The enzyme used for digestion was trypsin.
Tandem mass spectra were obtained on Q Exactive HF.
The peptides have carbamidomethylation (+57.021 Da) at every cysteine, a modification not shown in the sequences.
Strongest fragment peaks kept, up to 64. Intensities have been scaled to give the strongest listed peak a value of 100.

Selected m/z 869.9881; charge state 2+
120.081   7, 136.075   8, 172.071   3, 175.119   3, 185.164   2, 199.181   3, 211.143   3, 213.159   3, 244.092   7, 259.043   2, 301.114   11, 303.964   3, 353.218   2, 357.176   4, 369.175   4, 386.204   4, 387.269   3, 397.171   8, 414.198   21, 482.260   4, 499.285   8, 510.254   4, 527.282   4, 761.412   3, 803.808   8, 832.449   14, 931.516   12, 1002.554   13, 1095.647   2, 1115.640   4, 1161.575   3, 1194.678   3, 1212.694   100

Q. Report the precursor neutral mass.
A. 1737.962 Da. Working: subtract the proton mass 1.00728 from the m/z, then multiply by 2.

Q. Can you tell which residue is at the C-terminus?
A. It is arginine (R).

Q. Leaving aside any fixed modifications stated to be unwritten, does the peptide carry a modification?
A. Modifications to report: none.

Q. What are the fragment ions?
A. 1212.694: y12, 414.198: b4, 832.449: y8, 1002.554: y10, 931.516: y9, 301.114: internal GNE, 499.285: a5, 397.171: b4-NH3, 244.092: internal NE, 1115.640: y11, 527.282: b5, 510.254: b5-NH3, 386.204: a4, 357.176: internal NEL, 175.119: y1, 213.159: internal LV, 761.412: y7, 211.143: internal LP, 1194.678: y12-H2O, 172.071: internal GN, 387.269: y3, 185.164: internal LV-CO

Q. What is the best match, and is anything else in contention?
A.
  LGNELPLAVASTADLVR: 0.99

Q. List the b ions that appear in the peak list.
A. b4 and b5.